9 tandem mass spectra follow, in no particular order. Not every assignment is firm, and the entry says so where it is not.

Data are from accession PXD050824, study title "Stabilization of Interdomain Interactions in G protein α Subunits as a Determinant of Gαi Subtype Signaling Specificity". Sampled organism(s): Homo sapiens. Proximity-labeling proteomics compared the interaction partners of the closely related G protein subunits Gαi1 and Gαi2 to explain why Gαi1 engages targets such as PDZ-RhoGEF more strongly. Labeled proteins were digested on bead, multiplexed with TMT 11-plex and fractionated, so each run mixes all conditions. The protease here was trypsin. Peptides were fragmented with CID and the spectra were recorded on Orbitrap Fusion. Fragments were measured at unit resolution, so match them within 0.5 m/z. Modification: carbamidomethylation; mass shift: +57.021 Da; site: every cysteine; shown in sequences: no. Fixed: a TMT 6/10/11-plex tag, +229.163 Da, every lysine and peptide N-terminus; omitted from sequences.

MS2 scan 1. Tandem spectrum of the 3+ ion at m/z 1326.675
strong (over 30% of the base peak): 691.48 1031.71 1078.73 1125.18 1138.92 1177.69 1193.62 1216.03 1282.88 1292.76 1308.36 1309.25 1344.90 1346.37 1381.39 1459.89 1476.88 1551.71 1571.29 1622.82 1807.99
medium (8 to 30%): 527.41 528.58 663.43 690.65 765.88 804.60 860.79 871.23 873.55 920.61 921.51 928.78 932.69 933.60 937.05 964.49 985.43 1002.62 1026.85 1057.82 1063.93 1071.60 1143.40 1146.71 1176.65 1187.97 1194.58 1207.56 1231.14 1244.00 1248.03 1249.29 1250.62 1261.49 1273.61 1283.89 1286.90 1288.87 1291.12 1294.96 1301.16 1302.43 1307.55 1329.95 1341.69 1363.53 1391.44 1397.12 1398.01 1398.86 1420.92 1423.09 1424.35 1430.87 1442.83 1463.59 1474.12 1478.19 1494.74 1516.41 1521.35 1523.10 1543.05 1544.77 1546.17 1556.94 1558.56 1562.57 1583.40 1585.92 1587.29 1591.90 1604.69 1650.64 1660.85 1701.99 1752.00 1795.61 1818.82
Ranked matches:
- IFTSLEPEHDLNDVCLYPNSGMLLTANETPK as its M+1 isotope (70%)
- something unlisted (30%)
Measured neutral mass: 3977.003 Da (M+1 peak)
Ion assignments:
- 1604.69: y13
- 1701.99: y14 +P
- 1176.65: y19²⁺
- 1650.64: y27²⁺
- 1146.71: b8
- 871.23: b13²⁺
- 1138.92: b17²⁺
- 1244.00: b19²⁺ +PN
- 1381.39: b22²⁺ +SGM
- 1494.74: b24²⁺ +LL
- 920.61: b6 or b14²⁺

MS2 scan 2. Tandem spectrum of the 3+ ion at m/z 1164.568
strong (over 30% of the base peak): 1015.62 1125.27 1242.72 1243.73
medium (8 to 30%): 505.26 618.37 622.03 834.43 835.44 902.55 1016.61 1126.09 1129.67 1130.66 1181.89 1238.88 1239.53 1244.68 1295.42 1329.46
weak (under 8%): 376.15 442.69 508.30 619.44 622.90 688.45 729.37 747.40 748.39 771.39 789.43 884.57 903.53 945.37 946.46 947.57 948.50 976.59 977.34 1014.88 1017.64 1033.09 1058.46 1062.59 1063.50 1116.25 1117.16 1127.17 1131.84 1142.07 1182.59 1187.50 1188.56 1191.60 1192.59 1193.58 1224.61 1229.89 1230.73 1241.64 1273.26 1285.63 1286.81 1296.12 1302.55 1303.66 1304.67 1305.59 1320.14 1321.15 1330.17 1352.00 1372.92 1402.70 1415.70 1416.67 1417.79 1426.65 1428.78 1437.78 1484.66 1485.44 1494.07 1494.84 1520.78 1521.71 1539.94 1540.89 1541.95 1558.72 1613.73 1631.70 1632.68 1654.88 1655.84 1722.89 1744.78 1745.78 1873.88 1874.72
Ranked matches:
- DSQQTLINIPSLN(+0.98)DSDSEIEDISEIESNR (90%)
Mods: deamidation on N13 | Bonds covered: 18 of 28 | Measured neutral mass: 3490.682 Da
Ion assignments:
- 505.26: y4
- 618.37: y5 +I
- 747.40: y6 +E
- 834.43: y7 +S
- 1062.59: y9 +DI
- 1191.60: y10 +E
- 1304.67: y11 +I
- 1520.78: y13 +SE
- 1125.27: y20²⁺
- 1181.89: y21²⁺ +I
- 1238.88: y22²⁺ +N
- 1295.42: y23²⁺ +I
- 688.45: b4
- 789.43: b5 +T
- 902.55: b6 +L
- 1015.62: b7 +I
- 1129.67: b8 +N
- 1242.72: b9 +I
- 622.03: b9²⁺
- 1539.94: b12 +PSL
- 1654.88: b13 +N(+0.98)
- 1273.26: b21²⁺
- 1329.46: b22²⁺ +I
- 1558.72: b26²⁺
- 1415.70: y12-H2O
- 1142.07: b19-H2O²⁺
- 1428.78: b24-H2O²⁺
- 1485.44: b25-H2O²⁺
- 619.44: y5 iso1
- 748.39: y6 iso1
- 835.44: y7 iso1
- 903.53: b6 iso1
- 1016.61: b7 iso1
- 1063.50: y9 iso1
- 1130.66: b8 iso1
- 1192.59: y10 iso1
- 1243.73: b9 iso1
- 1305.59: y11 iso1
- 1521.71: y13 iso1
- 1540.89: b12 iso1
- 1655.84: b13 iso1

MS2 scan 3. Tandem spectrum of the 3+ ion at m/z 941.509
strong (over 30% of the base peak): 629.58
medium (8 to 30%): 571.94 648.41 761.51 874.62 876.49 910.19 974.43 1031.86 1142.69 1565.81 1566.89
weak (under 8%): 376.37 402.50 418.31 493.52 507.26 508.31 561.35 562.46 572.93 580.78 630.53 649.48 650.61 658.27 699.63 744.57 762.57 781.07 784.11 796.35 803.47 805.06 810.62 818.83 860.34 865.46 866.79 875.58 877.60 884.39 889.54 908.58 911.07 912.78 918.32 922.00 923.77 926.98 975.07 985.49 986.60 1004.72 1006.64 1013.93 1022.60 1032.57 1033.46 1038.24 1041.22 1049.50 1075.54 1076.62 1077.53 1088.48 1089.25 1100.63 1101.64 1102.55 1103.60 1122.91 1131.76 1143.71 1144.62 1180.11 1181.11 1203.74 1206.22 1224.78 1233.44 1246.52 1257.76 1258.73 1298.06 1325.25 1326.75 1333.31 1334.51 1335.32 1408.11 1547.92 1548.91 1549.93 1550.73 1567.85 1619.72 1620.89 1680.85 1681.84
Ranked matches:
- SEKPLEN(+0.98)GTGFQAQDISGQK (98%)
Mods: deamidation on N7 | Bonds covered: 11 of 19 | Measured neutral mass: 2821.505 Da
Ion assignments:
- 376.37: y1 +K
- 561.35: y3 +GQ
- 648.41: y4 +S
- 761.51: y5 +I
- 876.49: y6 +D
- 1075.54: y8 +AQ
- 1203.74: y9 +Q
- 1565.81: y13
- 1680.85: y14 +N(+0.98)
- 803.47: b3 +SEK
- 1142.69: b6 +PLE
- 571.94: b6²⁺
- 1257.76: b7 +N(+0.98)
- 629.58: b7²⁺
- 810.62: b11²⁺
- 874.62: b12²⁺ +Q
- 910.19: b13²⁺ +A
- 974.43: b14²⁺ +Q
- 1031.86: b15²⁺ +D
- 1131.76: b17²⁺ +IS
- 986.60: y7-H2O
- 1022.60: b15-H2O²⁺
- 562.46: y3 iso1
- 649.48: y4 iso1
- 762.57: y5 iso1
- 877.60: y6 iso1
- 1076.62: y8 iso1
- 1143.71: b6 iso1
- 1258.73: b7 iso1
- 1566.89: y13 iso1
- 1681.84: y14 iso1

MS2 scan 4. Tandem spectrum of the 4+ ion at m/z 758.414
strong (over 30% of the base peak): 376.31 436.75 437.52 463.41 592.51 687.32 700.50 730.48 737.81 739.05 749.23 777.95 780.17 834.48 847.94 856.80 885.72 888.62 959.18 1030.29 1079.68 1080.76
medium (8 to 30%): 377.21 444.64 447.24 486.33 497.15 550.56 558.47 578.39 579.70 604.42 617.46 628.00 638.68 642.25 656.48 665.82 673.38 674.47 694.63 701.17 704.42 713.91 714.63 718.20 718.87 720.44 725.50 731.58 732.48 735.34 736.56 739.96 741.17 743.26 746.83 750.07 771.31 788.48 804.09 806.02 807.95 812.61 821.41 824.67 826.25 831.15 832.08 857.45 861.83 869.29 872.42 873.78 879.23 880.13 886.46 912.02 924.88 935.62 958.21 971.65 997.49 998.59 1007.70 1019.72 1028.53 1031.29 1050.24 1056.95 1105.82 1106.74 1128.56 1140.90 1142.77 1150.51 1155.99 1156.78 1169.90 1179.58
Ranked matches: no confident match
Measured neutral mass: 3029.627 Da

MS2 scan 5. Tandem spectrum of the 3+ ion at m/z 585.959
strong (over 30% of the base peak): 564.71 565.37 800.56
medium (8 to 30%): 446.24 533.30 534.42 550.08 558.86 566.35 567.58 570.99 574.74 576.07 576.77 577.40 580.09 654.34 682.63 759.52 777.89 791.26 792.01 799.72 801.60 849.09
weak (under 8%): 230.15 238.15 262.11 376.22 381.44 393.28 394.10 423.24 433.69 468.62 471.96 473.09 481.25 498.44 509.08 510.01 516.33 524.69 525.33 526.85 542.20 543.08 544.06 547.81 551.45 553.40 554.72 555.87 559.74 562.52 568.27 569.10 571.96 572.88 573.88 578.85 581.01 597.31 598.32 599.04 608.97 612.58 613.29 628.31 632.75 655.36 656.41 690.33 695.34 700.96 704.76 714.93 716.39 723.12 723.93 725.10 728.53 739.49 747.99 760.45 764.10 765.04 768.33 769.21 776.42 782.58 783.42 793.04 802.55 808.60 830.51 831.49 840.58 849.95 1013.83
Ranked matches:
- M(+31.99)FGGPGTASRPSSSR (90%)
Mods: dioxidation on M1 | Bonds covered: 7 of 14 | Measured neutral mass: 1754.855 Da
Ion assignments:
- 262.11: y2 +SR
- 533.30: y5 +PSS
- 776.42: y7 +SR
- 682.63: y14²⁺
- 393.28: b1 +M(+31.99)
- 597.31: b3 +FG
- 654.34: b4 +G
- 791.26: b14²⁺
- 446.24: b7-H2O²⁺
- 655.36: b4 iso1

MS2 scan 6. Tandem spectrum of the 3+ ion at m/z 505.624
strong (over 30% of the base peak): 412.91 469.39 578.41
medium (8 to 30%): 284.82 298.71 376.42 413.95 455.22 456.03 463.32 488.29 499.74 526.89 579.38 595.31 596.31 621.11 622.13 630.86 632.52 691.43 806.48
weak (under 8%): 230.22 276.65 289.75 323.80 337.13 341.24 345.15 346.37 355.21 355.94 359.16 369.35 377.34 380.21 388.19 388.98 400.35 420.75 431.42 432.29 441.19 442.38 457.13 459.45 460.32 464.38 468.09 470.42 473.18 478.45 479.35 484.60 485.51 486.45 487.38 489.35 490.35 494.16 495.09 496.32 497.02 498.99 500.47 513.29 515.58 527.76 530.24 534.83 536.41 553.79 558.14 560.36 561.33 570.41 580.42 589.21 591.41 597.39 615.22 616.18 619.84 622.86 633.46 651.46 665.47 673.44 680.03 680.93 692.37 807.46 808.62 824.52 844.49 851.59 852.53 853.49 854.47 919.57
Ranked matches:
- QTHIDIN(+0.98)SK (99%)
Mods: deamidation on N7 | Bonds covered: 6 of 8 | Measured neutral mass: 1513.850 Da
Ion assignments:
- 376.42: y1 +K
- 463.32: y2 +S
- 578.41: y3 +N(+0.98)
- 691.43: y4 +I
- 806.48: y5 +D
- 596.31: b3 +QTH
- 298.71: b3²⁺
- 824.52: b5 +ID
- 412.91: b5²⁺
- 469.39: b6²⁺ +I
- 526.89: b7²⁺ +N(+0.98)
- 560.36: y3-H2O
- 499.74: p-H2O³⁺
- 377.34: y1 iso1
- 464.38: y2 iso1
- 597.39: b3 iso1

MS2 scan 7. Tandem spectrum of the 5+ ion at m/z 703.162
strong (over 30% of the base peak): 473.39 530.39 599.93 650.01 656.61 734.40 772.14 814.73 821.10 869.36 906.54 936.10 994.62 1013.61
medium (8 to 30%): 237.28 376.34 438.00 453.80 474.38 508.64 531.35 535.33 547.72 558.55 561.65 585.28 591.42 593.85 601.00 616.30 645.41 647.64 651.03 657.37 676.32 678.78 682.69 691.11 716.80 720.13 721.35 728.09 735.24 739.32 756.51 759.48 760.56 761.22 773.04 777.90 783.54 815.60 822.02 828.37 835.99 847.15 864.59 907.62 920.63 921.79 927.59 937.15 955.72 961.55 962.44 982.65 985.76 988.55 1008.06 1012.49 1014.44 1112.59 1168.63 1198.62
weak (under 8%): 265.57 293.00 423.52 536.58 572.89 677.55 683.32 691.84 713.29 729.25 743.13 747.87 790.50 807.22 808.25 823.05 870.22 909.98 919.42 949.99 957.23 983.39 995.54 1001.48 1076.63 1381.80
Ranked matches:
- STNINFYEISSDGNVPSIVHSFEDVGPK as its M+1 isotope (99%)
Mods: only the fixed ones | Bonds covered: 10 of 27 | Measured neutral mass: 3510.774 Da (M+1 peak)
Ion assignments:
- 376.34: y1 +K
- 473.39: y2 +P
- 237.28: y2²⁺
- 530.39: y3 +G
- 821.10: y13²⁺
- 1013.61: y17²⁺
- 676.32: y17³⁺
- 734.40: y19³⁺ +SS
- 772.14: y20³⁺ +I
- 869.36: y22³⁺ +YE
- 645.41: b4
- 759.48: b5 +N
- 906.54: b6 +F
- 1198.62: b8 +YE
- 599.93: b8²⁺
- 656.61: b9²⁺ +I
- 936.10: b15²⁺
- 1381.80: b10-NH3
- 474.38: y2 iso1
- 531.35: y3 iso1
- 907.62: b6 iso1

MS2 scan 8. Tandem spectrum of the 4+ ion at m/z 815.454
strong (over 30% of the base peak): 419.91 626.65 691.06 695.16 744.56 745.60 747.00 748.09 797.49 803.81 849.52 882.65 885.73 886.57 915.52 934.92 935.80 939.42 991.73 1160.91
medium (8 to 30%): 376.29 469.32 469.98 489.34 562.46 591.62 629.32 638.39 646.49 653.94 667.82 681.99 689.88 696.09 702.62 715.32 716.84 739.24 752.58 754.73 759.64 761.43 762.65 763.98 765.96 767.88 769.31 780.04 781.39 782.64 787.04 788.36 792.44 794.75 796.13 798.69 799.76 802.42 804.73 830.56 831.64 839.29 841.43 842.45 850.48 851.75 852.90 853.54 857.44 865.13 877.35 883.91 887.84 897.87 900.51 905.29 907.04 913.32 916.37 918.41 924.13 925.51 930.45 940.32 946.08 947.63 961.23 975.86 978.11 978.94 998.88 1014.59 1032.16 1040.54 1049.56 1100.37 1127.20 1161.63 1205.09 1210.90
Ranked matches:
- LMDLFPLSELVEFLEANEVPRPVTLR as its M+2 isotope (85%)
- something unlisted (15%)
Mods: only the fixed ones | Bonds covered: 8 of 25 | Measured neutral mass: 3257.787 Da (M+2 peak)
Ion assignments:
- 419.91: y7²⁺
- 691.06: y12²⁺
- 885.73: y15²⁺ +EFL
- 934.92: y16²⁺ +V
- 991.73: y17²⁺ +L
- 803.81: y21³⁺
- 849.52: b5
- 882.65: b13²⁺
- 939.42: b14²⁺ +L
- 1160.91: b18²⁺
- 850.48: b5 iso1

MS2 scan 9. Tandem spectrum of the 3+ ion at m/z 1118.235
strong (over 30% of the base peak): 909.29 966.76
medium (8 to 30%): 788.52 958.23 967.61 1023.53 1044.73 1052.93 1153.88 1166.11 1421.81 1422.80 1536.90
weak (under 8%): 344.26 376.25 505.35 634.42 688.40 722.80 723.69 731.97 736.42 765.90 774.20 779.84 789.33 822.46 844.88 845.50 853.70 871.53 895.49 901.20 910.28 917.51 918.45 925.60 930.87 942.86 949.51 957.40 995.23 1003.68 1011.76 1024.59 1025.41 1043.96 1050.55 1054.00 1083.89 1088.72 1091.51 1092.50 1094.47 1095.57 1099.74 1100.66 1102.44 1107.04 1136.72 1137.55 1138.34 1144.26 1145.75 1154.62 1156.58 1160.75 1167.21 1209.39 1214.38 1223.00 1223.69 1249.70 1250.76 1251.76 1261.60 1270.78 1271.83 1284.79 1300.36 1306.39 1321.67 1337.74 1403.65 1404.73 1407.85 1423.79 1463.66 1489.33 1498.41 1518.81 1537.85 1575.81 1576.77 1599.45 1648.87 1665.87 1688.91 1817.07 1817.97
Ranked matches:
- IRQEDENFNSLLQN(+0.98)GDILNSSTEEK (98%)
Mods: deamidation on N14 | Bonds covered: 16 of 24 | Measured neutral mass: 3351.683 Da
Ion assignments:
- 376.25: y1 +K
- 505.35: y2 +E
- 634.42: y3 +E
- 822.46: y5 +ST
- 1023.53: y7 +NS
- 1136.72: y8 +L
- 1249.70: y9 +I
- 1421.81: y11 +GD
- 1536.90: y12 +N(+0.98)
- 871.53: b5
- 1261.60: b8 +ENF
- 688.40: b9²⁺ +N
- 731.97: b10²⁺ +S
- 1575.81: b11 +L
- 788.52: b11²⁺
- 1688.91: b12 +L
- 1817.07: b13 +Q
- 909.29: b13²⁺
- 966.76: b14²⁺ +N(+0.98)
- 995.23: b15²⁺ +G
- 1052.93: b16²⁺ +D
- 1489.33: b24²⁺
- 1404.73: y11-NH3
- 1518.81: y12-H2O
- 958.23: b14-NH3²⁺
- 1024.59: y7 iso1
- 1137.55: y8 iso1
- 1422.80: y11 iso1
- 1537.85: y12 iso1
- 1817.97: b13 iso1